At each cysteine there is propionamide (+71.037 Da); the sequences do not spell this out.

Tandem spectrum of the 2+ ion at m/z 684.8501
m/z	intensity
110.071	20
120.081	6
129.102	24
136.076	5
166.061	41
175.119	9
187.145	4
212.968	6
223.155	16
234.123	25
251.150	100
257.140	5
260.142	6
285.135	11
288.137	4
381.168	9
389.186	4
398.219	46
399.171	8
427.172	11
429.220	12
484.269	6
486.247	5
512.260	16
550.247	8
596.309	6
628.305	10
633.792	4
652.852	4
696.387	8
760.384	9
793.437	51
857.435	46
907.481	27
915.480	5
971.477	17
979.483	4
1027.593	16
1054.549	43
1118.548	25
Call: IHFNPPLPM[+15.9949]MR
Certainty: possible, 50%
Competing matches: IHFNPPLPMM[+15.9949]R - possible, 50%
Species: Bos taurus | Measured neutral mass: 1367.686 Da
Interpreted peaks (first sequence):
110.071	20	imm H
120.081	6	imm F
129.102	24	unknown
136.076	5	unknown
166.061	41	unknown
175.119	9	y1
187.145	4	unknown
212.968	6	unknown
223.155	16	a2
234.123	25	unknown
251.150	100	b2
257.140	5	internal-HF-CO
260.142	6	unknown
285.135	11	internal-HF
288.137	4	unknown
381.168	9	unknown
389.186	4	unknown
398.219	46	b3
399.171	8	unknown
427.172	11	unknown
429.220	12	y7++
484.269	6	a4
486.247	5	y8++
512.260	16	b4
550.247	8	y4
596.309	6	y10-CH4SO++
628.305	10	y10++
633.792	4	unknown
652.852	4	precursor-CH4SO++
696.387	8	y6-CH4SO
760.384	9	y6
793.437	51	y7-CH4SO
857.435	46	y7
907.481	27	y8-CH4SO
915.480	5	unknown
971.477	17	y8
979.483	4	unknown
1027.593	16	unknown
1054.549	43	y9-CH4SO
1118.548	25	y9

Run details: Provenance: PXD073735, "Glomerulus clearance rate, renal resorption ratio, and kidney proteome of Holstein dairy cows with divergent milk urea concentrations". This sample is of Bos taurus origin. Sample details: strain: German Holstein; material: kidney cortex and medulla; medium: total mixed ration, 15% crude protein. Enzyme used for proteolysis: trypsin. Spectra from Q Exactive HF.